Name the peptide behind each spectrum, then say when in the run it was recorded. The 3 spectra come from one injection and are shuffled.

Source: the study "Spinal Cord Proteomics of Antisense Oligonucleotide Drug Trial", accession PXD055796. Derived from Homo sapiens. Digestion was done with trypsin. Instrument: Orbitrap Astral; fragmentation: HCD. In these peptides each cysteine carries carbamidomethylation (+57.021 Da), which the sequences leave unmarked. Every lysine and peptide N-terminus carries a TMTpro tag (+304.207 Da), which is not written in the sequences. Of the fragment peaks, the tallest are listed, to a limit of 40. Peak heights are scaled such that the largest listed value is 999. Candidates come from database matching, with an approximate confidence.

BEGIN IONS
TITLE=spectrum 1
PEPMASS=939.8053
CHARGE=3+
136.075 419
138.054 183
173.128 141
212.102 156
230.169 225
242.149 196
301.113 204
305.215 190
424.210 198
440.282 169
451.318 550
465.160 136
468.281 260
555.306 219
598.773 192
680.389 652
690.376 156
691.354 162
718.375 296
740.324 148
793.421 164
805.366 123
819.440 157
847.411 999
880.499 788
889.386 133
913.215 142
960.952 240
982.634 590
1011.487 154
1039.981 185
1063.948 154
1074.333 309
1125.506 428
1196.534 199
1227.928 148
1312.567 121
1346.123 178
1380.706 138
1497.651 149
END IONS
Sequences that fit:
  YSYEYDADGQLQTVSINDK, firm, 99%
Matched peaks: 136.075 [Y immonium], 242.149 [QL internal], 301.113 [DGQ internal], 305.215 [tag ion], 440.282 [a1], 451.318 [y1], 465.160 [YDAD internal], 468.281 [b1], 555.306 [b2], 680.389 [y3], 690.376 [a3], 718.375 [b3], 847.411 [b4], 880.499 [y5], 1125.506 [b6], 1196.534 [b7]
Retention time: 8.6 min

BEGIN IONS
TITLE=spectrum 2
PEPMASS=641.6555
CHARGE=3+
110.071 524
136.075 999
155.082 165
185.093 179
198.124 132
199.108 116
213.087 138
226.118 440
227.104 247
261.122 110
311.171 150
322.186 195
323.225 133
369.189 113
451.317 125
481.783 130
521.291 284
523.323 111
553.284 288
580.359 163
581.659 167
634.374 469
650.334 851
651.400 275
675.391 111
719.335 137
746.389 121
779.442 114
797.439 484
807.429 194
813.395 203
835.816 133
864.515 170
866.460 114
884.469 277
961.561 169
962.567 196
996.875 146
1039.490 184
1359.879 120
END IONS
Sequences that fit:
  TDLYSPEYPGPSHR, firm, 99%
Matched peaks: 110.071 [H immonium], 136.075 [Y immonium], 155.082 [PG internal], 185.093 [SP internal], 199.108 [PE-CO internal], 227.104 [PE internal], 261.122 [YP internal], 521.291 [b2], 553.284 [y5], 634.374 [b3], 650.334 [y6], 797.439 [b4], 813.395 [y7], 866.460 [b5-H2O], 884.469 [b5], 1039.490 [y9]
Retention time: 3.5 min

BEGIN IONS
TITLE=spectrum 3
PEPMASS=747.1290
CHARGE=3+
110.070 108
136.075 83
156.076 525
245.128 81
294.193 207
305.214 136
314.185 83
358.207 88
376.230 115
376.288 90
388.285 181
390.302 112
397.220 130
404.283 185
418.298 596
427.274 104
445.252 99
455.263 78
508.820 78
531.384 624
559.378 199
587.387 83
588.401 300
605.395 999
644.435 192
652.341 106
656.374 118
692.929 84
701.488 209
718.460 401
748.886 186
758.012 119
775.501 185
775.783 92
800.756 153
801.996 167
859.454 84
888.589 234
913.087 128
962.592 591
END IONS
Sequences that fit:
  VLALPGKPPFLTQLH, firm, 99%
Matched peaks: 110.070 [H immonium], 156.076 [y1], 305.214 [tag ion], 376.288 [a1], 397.220 [y3], 404.283 [b1], 455.263 [PPFL internal], 587.387 [PGK internal], 588.401 [b3], 644.435 [b7^2+], 701.488 [b4], 913.087 [b12-H2O^2+]
Retention time: 13.3 min